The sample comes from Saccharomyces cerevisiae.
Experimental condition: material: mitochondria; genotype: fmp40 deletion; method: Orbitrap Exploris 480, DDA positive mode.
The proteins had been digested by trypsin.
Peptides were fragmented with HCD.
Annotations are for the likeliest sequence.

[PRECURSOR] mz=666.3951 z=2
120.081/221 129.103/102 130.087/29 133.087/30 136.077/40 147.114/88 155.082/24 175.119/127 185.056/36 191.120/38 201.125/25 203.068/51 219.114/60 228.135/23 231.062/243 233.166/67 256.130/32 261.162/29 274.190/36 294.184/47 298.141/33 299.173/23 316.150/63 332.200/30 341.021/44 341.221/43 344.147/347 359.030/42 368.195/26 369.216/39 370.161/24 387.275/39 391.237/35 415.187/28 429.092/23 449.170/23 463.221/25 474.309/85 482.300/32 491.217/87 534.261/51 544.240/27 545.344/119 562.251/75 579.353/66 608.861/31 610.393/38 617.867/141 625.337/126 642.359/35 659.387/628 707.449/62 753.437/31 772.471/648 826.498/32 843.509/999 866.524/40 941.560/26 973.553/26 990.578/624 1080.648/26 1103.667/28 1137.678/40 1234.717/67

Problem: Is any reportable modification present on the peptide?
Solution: No.

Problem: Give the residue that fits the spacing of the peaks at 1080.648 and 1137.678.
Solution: Gap 57.030: glycine (G), residue mass 57.021.

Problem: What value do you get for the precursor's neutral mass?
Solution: 1330.776 Da, the result of (m/z minus 1.00728) times 2.

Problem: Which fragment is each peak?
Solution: 147.114 -> y1 +K, 294.184 -> y2 +F, 625.337 -> y5 +PSF, 753.437 -> y6 +K, 866.524 -> y7 +L, 1080.648 -> y9 +TL, 1137.678 -> y10 +G, 1234.717 -> y11 +P, 617.867 -> y11++, 579.353 -> b6, 707.449 -> b7 +K, 129.103 -> y1-H2O, 130.087 -> y1-NH3, 608.861 -> y11-H2O++, 120.081 -> Imm-F

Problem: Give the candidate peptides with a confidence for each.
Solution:
* PPGTLLKPSFFK (99%)